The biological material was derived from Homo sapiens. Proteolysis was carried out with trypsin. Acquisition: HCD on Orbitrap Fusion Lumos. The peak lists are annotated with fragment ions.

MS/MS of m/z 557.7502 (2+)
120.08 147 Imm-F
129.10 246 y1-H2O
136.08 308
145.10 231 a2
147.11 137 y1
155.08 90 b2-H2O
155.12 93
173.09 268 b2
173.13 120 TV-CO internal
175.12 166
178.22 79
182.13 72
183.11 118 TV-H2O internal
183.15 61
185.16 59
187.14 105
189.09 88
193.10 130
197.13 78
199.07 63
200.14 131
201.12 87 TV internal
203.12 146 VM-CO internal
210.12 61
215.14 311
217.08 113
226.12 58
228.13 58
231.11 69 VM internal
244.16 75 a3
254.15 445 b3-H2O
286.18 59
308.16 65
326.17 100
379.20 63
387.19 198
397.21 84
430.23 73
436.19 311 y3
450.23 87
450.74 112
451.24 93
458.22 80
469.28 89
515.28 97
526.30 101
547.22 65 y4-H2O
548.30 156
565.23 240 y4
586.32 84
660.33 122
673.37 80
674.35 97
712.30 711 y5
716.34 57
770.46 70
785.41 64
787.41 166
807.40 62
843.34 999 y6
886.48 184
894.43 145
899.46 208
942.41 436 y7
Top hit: ATVMFEC[+71.0371]DK - likely
Measured neutral mass: 1113.486 Da